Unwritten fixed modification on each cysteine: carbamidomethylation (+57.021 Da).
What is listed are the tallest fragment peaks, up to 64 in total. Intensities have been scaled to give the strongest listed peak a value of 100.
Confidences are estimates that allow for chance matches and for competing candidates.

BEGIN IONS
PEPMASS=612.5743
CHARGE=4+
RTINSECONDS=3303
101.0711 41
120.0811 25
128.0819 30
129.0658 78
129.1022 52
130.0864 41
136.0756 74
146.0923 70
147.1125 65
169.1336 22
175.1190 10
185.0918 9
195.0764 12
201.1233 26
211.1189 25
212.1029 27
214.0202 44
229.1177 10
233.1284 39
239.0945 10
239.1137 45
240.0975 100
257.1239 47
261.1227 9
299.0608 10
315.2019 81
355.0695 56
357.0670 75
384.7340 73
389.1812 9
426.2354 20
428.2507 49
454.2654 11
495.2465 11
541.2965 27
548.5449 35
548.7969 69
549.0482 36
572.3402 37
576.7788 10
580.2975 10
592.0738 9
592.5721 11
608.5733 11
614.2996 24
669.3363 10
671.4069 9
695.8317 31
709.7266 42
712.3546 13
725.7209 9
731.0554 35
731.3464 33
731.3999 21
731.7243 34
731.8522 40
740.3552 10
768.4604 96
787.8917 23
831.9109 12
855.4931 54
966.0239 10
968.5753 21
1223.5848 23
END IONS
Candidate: QQPYQM[+15.9949]RPSLYALSPVKEPAK, 0.90
Modified residues: oxidation on M6
Calculated monoisotopic mass: 2446.2679 Da
Cleavages seen: 9 of 20
Protein's organism: Mus musculus
Measured neutral mass: 2446.268 Da
Residues whose order the peaks leave open: P3-Y4, Q5-A12, K17-E18, P19-A20
Peak identities: 101.0711 is a1, 129.1022 is y1-H2O, 130.0864 is y1-NH3, 136.0756 is immonium Y, 147.1125 is y1, 185.0918 is internal PS, 201.1233 is y2-NH3, 233.1284 is internal PY-CO, 239.1137 is b2-H2O, 240.0975 is b2-NH3, 257.1239 is b2, 261.1227 is internal PY, 315.2019 is y3, 384.7340 is y7++, 389.1812 is internal QPY, 426.2354 is y4-H2O, 428.2507 is y8++, 454.2654 is internal PVKE, 548.5449 is y19++++, 548.7969 is y19++++ isotope, 549.0482 is y19++++ 2nd isotope, 572.3402 is y5, 614.2996 is b10-H2O++, 671.4069 is y6, 695.8317 is b11-H2O++, 731.0554 is y19+++, 731.3464 is b12-H2O++, 731.8522 is b12-H2O++ isotope, 740.3552 is b12++, 768.4604 is y7, 787.8917 is b13-H2O++, 855.4931 is y8, 966.0239 is y17++, 968.5753 is y9

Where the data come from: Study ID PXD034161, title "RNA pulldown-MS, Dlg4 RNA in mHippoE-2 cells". Sample source (organism): Mus musculus. Sample conditions: strain: mHippoE-2; material: hippocampal cell line lysate; extract: RNA pulldown, streptavidin-agarose, biotin elution. Digest: trypsin. For these measurements the instrument was Q Exactive HF.